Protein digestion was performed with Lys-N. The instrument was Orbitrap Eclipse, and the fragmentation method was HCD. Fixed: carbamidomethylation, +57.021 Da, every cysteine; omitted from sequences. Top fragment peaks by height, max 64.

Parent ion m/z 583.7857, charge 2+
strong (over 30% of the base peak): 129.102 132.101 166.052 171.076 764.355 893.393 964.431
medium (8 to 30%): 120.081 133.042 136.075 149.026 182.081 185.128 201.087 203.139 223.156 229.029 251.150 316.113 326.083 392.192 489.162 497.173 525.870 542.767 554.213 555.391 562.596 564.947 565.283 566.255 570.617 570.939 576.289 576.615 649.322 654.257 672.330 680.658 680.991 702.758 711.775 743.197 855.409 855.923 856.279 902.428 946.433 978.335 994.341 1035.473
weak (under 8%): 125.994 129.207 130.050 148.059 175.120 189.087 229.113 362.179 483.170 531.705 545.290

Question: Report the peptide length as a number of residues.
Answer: It contains 11 residues.

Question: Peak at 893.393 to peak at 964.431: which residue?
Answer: The residue matching the gap of 71.038 is alanine (A), residue mass 71.037.

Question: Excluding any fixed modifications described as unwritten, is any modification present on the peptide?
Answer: No.

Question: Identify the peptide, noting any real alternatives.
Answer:
1. KQFSSADEAAL [almost certain]

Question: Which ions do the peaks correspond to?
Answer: 132.101 y1, 203.139 y2, 649.322 b6, 764.355 b7, 893.393 b8, 964.431 b9, 1035.473 b10, 185.128 y2-H2O, 946.433 b9-H2O, 316.113 int(ADE), 120.081 Imm-F